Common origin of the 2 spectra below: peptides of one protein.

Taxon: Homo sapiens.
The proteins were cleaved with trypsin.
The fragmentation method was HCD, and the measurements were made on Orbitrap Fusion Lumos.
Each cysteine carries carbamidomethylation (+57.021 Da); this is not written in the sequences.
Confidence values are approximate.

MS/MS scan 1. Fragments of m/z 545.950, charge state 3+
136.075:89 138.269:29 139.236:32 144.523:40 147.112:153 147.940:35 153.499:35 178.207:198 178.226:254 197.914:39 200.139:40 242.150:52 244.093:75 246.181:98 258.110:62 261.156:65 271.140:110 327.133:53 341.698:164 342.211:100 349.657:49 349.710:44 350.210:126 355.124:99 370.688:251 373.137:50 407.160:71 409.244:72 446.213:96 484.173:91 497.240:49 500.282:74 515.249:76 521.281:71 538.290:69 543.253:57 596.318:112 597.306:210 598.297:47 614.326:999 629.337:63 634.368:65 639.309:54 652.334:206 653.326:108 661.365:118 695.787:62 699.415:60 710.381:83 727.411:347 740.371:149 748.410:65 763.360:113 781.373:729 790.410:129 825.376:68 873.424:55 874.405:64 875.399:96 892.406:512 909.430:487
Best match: VK[GG]GTNIQENEYVK [near certain, 99%]
Peak annotations:
136.075 89 immonium Y
138.269 29 unknown
139.236 32 unknown
144.523 40 unknown
147.112 153 y1+
147.940 35 unknown
153.499 35 unknown
178.207 198 unknown
178.226 254 unknown
197.914 39 unknown
200.139 40 unknown
242.150 52 internal IQ
244.093 75 internal EN
246.181 98 y2+
258.110 62 internal QE
261.156 65 unknown
271.140 110 unknown
327.133 53 unknown
341.698 164 unknown
342.211 100 b2+
349.657 49 unknown
349.710 44 unknown
350.210 126 unknown
355.124 99 internal ENE-H2O
370.688 251 unknown
373.137 50 internal ENE
407.160 71 unknown
409.244 72 y3+
446.213 96 y7-H2O++
484.173 91 unknown
497.240 49 unknown
500.282 74 b4+
515.249 76 unknown
521.281 71 unknown
538.290 69 y4+
543.253 57 unknown
596.318 112 b5-H2O+
597.306 210 b5-NH3+
598.297 47 unknown
614.326 999 b5+
629.337 63 unknown
634.368 65 unknown
639.309 54 y11-NH3++
652.334 206 y5+
653.326 108 unknown
661.365 118 unknown
695.787 62 unknown
699.415 60 a6+
710.381 83 b6-NH3+
727.411 347 b6+
740.371 149 unknown
748.410 65 unknown
763.360 113 y6-H2O+
781.373 729 y6+
790.410 129 unknown
825.376 68 unknown
873.424 55 unknown
874.405 64 unknown
875.399 96 unknown
892.406 512 y7-NH3+
909.430 487 y7+

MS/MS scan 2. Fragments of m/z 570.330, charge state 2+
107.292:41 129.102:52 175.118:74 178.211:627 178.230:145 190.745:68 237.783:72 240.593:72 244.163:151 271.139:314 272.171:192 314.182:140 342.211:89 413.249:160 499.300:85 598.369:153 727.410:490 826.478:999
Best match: AK[GG]VEVNIPR [near certain, 99%]
Peak annotations:
107.292 41 unknown
129.102 52 unknown
175.118 74 y1+
178.211 627 unknown
178.230 145 unknown
190.745 68 unknown
237.783 72 unknown
240.593 72 unknown
244.163 151 unknown
271.139 314 unknown
272.171 192 y2+
314.182 140 b2+
342.211 89 internal K[GG]V
413.249 160 b3+
499.300 85 y4+
598.369 153 y5+
727.410 490 y6+
826.478 999 y7+

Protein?
Protein pelota homolog (PELO, Q9BRX2).

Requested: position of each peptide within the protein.
VKGTNIQENEYVK (83-95), AKVEVNIPR (161-169).

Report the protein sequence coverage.
The peptides include 22 of the 385 residues of the protein (6%).